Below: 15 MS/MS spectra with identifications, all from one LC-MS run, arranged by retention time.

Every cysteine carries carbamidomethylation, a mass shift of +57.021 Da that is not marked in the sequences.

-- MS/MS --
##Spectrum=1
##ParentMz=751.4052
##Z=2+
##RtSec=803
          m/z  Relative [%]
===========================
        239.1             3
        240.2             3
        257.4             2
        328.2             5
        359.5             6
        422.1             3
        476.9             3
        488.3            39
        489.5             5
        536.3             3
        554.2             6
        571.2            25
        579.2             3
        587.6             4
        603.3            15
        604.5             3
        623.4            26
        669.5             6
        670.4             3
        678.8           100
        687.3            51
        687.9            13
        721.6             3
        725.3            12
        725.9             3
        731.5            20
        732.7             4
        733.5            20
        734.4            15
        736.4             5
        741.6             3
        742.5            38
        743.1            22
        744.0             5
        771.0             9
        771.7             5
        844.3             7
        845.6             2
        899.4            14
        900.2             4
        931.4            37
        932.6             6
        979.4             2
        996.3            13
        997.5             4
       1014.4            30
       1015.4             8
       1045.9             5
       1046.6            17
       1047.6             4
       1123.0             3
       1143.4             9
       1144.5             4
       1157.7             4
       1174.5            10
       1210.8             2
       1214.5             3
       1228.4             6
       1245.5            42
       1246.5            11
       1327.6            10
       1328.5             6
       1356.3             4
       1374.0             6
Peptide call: KQAQDSIKDEAIR - very strong, 99%
What each peak is:
488.3 y4
603.3 y5 +D
731.5 y6 +K
844.3 y7 +I
931.4 y8 +S
1046.6 y9 +D
1174.5 y10 +Q
1245.5 y11 +A
623.4 y11(2+)
687.3 y12(2+) +Q
328.2 b3 +KQA
571.2 b5 +QD
771.0 b7 +SI
899.4 b8 +K
1014.4 b9 +D
1143.4 b10 +E
1214.5 b11 +A
1327.6 b12 +I
1228.4 y11-NH3
239.1 b2-H2O
554.2 b5-NH3
996.3 b9-H2O
742.5 p-H2O(2+)
489.5 y4 13C
604.5 y5 13C
900.2 b8 13C
1015.4 b9 13C
1047.6 y9 13C
1144.5 b10 13C
1246.5 y11 13C
1328.5 b12 13C

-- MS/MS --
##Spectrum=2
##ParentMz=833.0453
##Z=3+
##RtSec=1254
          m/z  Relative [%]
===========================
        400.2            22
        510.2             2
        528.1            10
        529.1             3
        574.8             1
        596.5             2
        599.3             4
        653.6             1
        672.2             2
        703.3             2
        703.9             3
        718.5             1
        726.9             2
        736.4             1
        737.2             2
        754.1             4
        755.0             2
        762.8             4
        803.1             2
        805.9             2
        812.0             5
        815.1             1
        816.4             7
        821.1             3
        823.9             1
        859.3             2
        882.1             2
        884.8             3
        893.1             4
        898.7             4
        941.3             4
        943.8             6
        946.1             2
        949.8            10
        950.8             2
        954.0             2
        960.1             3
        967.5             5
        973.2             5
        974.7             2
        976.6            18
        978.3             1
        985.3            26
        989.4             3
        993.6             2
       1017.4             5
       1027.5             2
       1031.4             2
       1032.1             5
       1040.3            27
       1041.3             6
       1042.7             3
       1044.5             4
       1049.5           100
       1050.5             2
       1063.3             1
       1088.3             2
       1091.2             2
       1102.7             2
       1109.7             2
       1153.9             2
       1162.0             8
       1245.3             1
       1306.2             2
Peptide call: TGGERSDTWTSQM(+15.99)ANM(+15.99)LAQPQR - very strong, 99%
What each peak is:
400.2 y3 +PQR
528.1 y4 +Q
599.3 y5 +A
1044.5 y9
703.9 y12(2+) +SQM(+15.99)
762.8 b14(2+)
949.8 b17(2+) +NM(+15.99)L
985.3 b18(2+) +A
1049.5 b19(2+) +Q
1162.0 b21(2+) +PQ
510.2 y4-H2O
976.6 b18-H2O(2+)
1040.3 b19-H2O(2+)
529.1 y4 13C

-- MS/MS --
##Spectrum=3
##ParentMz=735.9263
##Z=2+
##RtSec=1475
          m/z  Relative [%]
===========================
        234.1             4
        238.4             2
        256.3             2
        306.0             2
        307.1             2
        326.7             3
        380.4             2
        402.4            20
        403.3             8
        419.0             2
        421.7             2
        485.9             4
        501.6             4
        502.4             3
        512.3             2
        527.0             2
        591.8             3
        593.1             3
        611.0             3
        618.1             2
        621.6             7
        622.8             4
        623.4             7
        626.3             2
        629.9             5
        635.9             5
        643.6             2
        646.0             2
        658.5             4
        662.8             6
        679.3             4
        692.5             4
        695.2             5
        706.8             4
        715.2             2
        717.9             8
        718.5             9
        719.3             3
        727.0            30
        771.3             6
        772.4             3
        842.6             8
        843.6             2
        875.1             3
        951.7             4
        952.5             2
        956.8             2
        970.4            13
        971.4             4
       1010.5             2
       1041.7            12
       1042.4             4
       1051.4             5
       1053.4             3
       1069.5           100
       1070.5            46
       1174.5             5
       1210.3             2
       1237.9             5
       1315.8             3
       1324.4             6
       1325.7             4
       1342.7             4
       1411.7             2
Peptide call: RPYIQIAQVPASK - very strong, 99%
What each peak is:
234.1 y2 +SK
402.4 y4 +PA
771.3 b6
842.6 b7 +A
970.4 b8 +Q
1069.5 b9 +V
512.3 b4-H2O
1051.4 b9-H2O
1041.7 a9
727.0 p-H2O(2+)
772.4 b6 13C
843.6 b7 13C
971.4 b8 13C
1070.5 b9 13C

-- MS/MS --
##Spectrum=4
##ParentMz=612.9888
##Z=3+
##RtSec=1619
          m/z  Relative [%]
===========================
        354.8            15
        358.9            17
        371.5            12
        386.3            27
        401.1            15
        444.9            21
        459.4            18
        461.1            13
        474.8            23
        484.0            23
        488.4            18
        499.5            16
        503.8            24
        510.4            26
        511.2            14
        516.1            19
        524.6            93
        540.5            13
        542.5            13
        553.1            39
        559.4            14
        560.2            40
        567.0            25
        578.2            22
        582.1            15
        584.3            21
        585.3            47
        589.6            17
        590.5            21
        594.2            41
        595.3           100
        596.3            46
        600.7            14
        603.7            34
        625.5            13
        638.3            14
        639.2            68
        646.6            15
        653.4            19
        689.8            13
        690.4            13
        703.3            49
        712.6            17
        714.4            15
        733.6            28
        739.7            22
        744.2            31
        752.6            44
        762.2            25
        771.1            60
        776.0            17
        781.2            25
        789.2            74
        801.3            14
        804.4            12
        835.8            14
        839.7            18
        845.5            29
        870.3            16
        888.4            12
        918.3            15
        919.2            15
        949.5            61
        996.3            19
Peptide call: MKEYNVAIVGATGAVGEK - strong, 90%
What each peak is:
560.2 y6
888.4 y10
444.9 y10(2+)
949.5 b8
524.6 b9(2+) +V
553.1 b10(2+) +G
639.2 b12(2+) +AT
703.3 b14(2+) +GA
752.6 b15(2+) +V
789.2 y9 or y16(2+)

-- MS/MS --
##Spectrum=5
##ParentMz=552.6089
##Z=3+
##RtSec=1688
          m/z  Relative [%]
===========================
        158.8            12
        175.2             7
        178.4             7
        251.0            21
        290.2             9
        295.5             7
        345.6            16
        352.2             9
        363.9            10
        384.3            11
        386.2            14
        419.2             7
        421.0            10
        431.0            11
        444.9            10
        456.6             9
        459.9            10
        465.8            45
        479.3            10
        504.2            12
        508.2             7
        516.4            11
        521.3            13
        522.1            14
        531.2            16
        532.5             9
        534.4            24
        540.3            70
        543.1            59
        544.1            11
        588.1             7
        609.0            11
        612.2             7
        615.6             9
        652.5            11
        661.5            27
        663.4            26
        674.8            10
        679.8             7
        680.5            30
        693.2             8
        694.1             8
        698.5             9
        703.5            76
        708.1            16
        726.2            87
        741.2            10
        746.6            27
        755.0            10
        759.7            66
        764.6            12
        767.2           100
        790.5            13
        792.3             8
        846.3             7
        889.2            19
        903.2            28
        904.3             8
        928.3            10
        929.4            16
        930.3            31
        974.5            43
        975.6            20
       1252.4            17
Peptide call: HLTSTWYSEFKEK - very strong, 99%
What each peak is:
767.2 y6
384.3 y6(2+)
930.3 y7 +Y
465.8 y7(2+)
652.5 y10(2+) +STW
703.5 y11(2+) +T
759.7 y12(2+) +L
251.0 b2 +HL
352.2 b3 +T
540.3 b5 +ST
726.2 b6 +W
363.9 b6(2+)
889.2 b7 +Y
1252.4 b10 +SEF
386.2 y3-H2O
456.6 y7-H2O(2+)
522.1 b5-H2O

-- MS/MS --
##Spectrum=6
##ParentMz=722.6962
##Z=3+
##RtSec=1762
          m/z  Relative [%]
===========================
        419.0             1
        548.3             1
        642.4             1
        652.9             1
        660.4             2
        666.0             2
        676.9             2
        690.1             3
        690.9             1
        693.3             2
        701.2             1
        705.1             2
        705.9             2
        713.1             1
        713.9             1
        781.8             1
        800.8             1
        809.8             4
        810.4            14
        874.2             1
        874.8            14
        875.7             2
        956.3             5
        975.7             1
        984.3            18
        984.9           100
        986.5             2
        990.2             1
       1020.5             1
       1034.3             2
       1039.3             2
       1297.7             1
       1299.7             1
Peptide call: VVGYEGEIVYDATKPDGTPR - strong, 90%
What each peak is:
809.8 y15(2+)
874.8 y16(2+) +E
956.3 y17(2+) +Y
984.9 y18(2+) +G
1034.3 y19(2+) +V

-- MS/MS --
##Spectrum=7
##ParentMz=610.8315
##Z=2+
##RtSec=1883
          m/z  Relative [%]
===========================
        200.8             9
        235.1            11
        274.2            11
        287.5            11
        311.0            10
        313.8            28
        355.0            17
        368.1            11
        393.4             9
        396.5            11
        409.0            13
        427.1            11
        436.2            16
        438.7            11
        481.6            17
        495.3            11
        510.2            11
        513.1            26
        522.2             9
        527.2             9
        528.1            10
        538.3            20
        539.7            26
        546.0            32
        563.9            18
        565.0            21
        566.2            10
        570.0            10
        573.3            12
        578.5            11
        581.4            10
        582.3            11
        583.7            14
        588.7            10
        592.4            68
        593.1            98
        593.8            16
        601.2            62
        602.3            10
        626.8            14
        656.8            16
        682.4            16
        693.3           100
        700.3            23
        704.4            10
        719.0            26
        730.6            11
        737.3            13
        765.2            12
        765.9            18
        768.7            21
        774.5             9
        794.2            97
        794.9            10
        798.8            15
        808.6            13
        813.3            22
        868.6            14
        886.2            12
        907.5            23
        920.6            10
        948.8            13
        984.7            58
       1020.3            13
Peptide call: EAILTDAAFAAK - very strong, 99%
What each peak is:
436.2 y4
693.3 y7 +DAA
794.2 y8 +T
907.5 y9 +L
427.1 b4
528.1 b5 +T
510.2 b5-H2O

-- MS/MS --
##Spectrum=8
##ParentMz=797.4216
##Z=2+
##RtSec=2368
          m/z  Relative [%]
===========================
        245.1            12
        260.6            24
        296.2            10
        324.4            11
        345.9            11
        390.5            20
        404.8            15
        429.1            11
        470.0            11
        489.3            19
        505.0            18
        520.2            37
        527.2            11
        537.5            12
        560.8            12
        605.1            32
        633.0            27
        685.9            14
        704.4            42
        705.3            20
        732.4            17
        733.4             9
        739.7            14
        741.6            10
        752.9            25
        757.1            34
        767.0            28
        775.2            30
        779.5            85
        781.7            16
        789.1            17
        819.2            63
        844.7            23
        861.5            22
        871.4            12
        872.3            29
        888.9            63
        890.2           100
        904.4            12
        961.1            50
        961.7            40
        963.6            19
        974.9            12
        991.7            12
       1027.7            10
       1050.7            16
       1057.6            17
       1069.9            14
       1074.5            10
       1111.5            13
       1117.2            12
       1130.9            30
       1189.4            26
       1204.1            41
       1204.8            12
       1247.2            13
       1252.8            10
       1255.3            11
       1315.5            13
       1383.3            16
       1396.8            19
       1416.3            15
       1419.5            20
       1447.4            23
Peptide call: ASFVDIAANPAFSGVK - very strong, 99%
What each peak is:
819.2 y8
890.2 y9 +A
961.1 y10 +A
1074.5 y11 +I
1189.4 y12 +D
404.8 b4
520.2 b5 +D
633.0 b6 +I
704.4 b7 +A
775.2 b8 +A
1447.4 b15
757.1 b8-H2O
605.1 a6
872.3 b9-NH3 or y9-H2O

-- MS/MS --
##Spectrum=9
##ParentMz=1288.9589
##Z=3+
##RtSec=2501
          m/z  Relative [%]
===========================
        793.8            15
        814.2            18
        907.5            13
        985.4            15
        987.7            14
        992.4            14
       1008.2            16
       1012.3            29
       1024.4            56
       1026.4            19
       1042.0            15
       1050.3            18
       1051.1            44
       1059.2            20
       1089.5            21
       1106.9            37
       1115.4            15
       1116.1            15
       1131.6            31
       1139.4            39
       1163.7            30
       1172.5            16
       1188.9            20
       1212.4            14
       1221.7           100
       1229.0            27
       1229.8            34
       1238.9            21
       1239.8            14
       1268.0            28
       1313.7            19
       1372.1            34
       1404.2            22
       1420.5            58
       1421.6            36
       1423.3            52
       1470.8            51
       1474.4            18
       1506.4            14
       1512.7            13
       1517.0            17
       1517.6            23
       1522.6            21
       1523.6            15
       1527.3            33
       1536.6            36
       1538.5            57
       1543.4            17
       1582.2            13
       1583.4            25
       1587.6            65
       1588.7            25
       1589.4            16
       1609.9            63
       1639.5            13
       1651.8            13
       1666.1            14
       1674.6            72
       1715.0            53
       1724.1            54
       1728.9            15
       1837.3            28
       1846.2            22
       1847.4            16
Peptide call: STLSQAIMGHPSYTITQGQVLLDGQDVTEM(+15.99)EVDER - very strong, 99%
What each peak is:
1024.4 y8
1423.3 y12
1538.5 y13 +D
1139.4 y20(2+)
1420.5 y25(2+)
1517.6 y27(2+) +GH
1639.5 y29(2+) +IM
1026.4 b10
1474.4 b14
1587.6 b15 +I
1051.1 b20(2+)
1163.7 b22(2+) +LL
1221.7 b23(2+) +D
1536.6 b29(2+)
1609.9 b30(2+) +M(+15.99)
1724.1 b32(2+) +EV
1846.2 b34(2+) +DE
814.2 b8-H2O
992.4 b19-H2O(2+)
1042.0 b20-H2O(2+)
1212.4 b23-H2O(2+)
1527.3 b29-H2O(2+)
1372.1 y24(2+) or b26(2+)
1674.6 y30(2+) or b31(2+)
1588.7 b15 13C

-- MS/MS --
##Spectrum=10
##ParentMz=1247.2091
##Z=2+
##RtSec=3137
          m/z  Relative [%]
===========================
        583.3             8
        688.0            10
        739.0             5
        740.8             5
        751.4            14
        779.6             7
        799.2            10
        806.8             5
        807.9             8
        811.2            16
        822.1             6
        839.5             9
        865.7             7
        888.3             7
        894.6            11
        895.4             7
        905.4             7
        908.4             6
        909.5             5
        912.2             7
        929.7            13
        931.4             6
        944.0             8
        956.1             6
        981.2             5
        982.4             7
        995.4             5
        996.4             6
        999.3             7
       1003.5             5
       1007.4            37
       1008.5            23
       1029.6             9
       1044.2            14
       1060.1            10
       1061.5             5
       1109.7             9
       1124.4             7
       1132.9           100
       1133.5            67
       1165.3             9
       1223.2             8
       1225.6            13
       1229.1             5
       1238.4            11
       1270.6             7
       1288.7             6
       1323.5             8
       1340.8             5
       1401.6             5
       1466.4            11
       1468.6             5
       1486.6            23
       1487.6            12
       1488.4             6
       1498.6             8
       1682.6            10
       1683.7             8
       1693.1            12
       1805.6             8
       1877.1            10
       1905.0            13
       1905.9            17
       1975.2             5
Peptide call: LDGAAQRVPVPTGSLTELVTVLEK - strong, 90%
What each peak is:
688.0 y6
1288.7 y12
1486.6 y14 +PT
1682.6 y16 +PV
1132.9 y22(2+)
811.2 b8
908.4 b9 +P
1007.4 b10 +V
1805.6 b18
1905.0 b19 +V
1109.7 b22(2+) +TVL
912.2 y8-H2O
1270.6 y12-H2O
1468.6 y14-H2O
1060.1 y20-H2O(2+)
1008.5 b10 13C
1487.6 y14 13C
1683.7 y16 13C
1905.9 b19 13C

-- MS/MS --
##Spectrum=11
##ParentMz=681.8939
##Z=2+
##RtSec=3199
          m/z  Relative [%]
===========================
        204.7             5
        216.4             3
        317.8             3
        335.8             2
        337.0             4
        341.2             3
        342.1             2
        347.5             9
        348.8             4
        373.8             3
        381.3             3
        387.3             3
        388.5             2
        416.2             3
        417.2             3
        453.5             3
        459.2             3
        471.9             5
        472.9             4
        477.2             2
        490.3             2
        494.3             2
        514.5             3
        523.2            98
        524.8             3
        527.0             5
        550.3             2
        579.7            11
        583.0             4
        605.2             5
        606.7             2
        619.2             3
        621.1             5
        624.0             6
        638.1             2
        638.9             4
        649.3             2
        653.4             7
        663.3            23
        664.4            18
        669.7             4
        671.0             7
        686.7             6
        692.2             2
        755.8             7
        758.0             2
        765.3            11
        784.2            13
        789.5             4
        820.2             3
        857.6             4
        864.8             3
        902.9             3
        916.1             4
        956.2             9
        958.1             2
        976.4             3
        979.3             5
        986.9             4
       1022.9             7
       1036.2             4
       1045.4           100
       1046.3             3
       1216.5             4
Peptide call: GFIPGAGALTAFLK - very strong, 98%
What each peak is:
692.2 y6
820.2 y8 +GA
1045.4 y11 +PGA
523.2 y11(2+)
579.7 y12(2+) +I
204.7 b2 +GF
317.8 b3 +I
471.9 b5 +PG
671.0 b8 +AGA
784.2 b9 +L
956.2 b11 +TA
1216.5 b13 +FL
1046.3 y11 13C

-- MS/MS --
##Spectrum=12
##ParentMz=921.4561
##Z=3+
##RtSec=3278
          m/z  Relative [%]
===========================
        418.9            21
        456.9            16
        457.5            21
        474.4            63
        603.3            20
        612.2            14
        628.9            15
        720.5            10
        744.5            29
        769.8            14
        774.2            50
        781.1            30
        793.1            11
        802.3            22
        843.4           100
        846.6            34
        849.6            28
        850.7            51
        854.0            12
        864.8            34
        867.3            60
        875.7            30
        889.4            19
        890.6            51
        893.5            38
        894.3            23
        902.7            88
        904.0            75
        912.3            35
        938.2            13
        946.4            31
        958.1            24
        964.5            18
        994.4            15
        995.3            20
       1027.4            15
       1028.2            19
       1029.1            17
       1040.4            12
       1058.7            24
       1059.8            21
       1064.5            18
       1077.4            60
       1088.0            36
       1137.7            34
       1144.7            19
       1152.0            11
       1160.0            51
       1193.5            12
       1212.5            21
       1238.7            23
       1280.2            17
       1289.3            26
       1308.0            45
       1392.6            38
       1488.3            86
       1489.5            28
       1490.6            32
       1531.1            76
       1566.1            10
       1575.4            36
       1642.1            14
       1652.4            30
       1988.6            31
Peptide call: IDTSETGFLITPEDLTAALDANPETK - strong, 90%
What each peak is:
474.4 y4
774.2 y7 +DAN
744.5 y14(2+)
793.1 y15(2+) +P
843.4 y16(2+) +T
1058.7 y20(2+)
964.5 b9
1077.4 b10 +I
867.3 b16(2+)
902.7 b17(2+) +A
938.2 b18(2+) +A
995.3 b19(2+) +L
1088.0 b21(2+) +DA
1193.5 b23(2+) +NP
946.4 b9-H2O

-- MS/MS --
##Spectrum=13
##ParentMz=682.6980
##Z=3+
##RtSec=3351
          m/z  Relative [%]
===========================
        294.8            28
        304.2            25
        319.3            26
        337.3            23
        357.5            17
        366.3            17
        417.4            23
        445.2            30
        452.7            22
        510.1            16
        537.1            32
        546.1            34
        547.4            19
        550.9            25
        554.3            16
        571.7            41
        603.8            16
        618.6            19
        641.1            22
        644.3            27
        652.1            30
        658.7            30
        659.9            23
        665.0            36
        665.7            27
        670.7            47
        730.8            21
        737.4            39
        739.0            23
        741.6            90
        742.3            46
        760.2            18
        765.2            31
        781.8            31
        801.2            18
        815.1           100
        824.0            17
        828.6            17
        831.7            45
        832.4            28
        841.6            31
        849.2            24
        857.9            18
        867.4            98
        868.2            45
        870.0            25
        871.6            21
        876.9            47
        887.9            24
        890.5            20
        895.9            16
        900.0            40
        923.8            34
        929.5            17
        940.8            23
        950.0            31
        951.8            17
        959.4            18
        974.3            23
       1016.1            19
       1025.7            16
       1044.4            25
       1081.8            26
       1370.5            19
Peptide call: LSISGNPLFDIETIELER - very strong, 99%
What each peak is:
304.2 y2 +ER
417.4 y3 +L
546.1 y4 +E
445.2 y7(2+) +ETI
867.4 y15(2+)
923.8 y16(2+) +I
929.5 b9
1044.4 b10 +D
644.3 b12(2+) +IE
554.3 b6-H2O

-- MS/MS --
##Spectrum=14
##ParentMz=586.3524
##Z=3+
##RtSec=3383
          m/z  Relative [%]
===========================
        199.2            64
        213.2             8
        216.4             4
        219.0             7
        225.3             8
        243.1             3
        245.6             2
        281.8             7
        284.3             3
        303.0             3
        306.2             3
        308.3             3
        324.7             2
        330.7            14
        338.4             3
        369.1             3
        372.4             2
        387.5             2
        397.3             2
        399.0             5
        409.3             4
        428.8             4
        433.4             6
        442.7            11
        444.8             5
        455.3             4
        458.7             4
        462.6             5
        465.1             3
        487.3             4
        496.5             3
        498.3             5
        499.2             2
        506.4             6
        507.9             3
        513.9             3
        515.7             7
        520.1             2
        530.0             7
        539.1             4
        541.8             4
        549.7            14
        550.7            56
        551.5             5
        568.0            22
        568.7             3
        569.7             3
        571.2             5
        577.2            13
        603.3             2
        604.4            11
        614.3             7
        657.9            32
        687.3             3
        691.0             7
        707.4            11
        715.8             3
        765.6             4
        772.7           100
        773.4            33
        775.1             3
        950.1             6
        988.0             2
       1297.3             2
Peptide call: IVMVSVSQLIAEAIKR - very strong, 99%
What each peak is:
487.3 y4
687.3 y6 +AE
614.3 y11(2+)
657.9 y12(2+) +S
707.4 y13(2+) +V
772.7 y14(2+) +M
213.2 b2 +IV

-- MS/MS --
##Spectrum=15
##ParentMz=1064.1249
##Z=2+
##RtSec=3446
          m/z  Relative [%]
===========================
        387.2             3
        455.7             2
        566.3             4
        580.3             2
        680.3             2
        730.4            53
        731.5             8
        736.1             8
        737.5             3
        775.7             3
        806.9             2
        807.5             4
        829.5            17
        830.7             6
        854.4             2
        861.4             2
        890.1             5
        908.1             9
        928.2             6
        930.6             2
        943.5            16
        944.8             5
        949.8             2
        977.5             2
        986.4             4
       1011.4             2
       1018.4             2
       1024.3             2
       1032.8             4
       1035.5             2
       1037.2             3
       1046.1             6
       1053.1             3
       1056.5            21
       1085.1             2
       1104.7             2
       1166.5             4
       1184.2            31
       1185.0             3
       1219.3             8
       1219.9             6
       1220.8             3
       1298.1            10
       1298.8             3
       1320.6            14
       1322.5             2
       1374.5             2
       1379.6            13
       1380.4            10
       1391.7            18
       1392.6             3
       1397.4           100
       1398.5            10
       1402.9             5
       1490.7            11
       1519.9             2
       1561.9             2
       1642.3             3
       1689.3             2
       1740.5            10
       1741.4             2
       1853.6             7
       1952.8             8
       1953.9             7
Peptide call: GVPIAQAVATYLNVPFVIVR - very strong, 99%
What each peak is:
387.2 y3 +IVR
730.4 y6 +PFV
829.5 y7 +V
943.5 y8 +N
1056.5 y9 +L
1219.3 y10 +Y
1320.6 y11 +T
1391.7 y12 +A
1490.7 y13 +V
566.3 b6
736.1 b8 +AV
807.5 b9 +A
908.1 b10 +T
1397.4 b14
1740.5 b17 +PFV
1952.8 b19 +IV
1166.5 b12-H2O
1379.6 b14-H2O
731.5 y6 13C
1392.6 y12 13C
1398.5 b14 13C
1741.4 b17 13C

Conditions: The specimen is from Trichococcus patagoniensis. The enzyme used for digestion was trypsin. Note that the data were acquired on LTQ Orbitrap with CID fragmentation. Low-resolution MS/MS; allow 0.5 m/z on fragment masses.